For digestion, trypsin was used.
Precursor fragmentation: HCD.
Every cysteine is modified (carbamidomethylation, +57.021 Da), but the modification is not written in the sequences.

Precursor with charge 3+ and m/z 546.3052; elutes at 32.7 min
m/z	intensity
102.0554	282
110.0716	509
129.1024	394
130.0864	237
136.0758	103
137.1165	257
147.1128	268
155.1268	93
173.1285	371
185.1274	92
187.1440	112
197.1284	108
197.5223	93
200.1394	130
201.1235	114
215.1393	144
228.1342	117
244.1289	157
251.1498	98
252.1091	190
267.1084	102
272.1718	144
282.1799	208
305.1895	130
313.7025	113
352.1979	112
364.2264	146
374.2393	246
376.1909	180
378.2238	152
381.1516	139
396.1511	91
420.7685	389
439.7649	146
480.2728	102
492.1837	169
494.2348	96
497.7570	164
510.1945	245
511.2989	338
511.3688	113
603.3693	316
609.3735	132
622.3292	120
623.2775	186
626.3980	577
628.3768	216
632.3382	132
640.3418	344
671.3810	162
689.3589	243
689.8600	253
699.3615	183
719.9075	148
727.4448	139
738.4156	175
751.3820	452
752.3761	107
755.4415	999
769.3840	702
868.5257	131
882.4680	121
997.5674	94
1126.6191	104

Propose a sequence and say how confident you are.
- KRILDEIEEHNIK, probability 0.99

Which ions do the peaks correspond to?
102.06 is imm(E), 110.07 is imm(H), 129.10 is y1-18, 130.09 is y1-17, 147.11 is y1, 200.14 is int NI-28, 228.13 is int NI, 252.11 is int HN, 267.11 is int EH, 305.19 is b5-17^2, 313.70 is b5^2, 374.24 is y3, 376.19 is y6-18^2, 378.22 is b6^2, 381.15 is int EHN, 396.15 is int EEH, 494.23 is int EHNI, 510.19 is int EEHN, 511.30 is y4, 511.37 is b4, 609.37 is b5-17, 622.33 is y5-18, 626.40 is b5, 632.34 is b10^2, 640.34 is y5, 689.36 is b11^2, 689.86 is b11^2 M+1, 727.44 is a6, 738.42 is b6-17, 755.44 is b6, 769.38 is y6, 868.53 is b7, 882.47 is y7, 997.57 is b8, 1126.62 is b9

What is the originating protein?
Septin-2 (SEPTIN2, Q15019), residues 197 to 209.

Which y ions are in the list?
y1, y3, y4, y5, y6 and y7.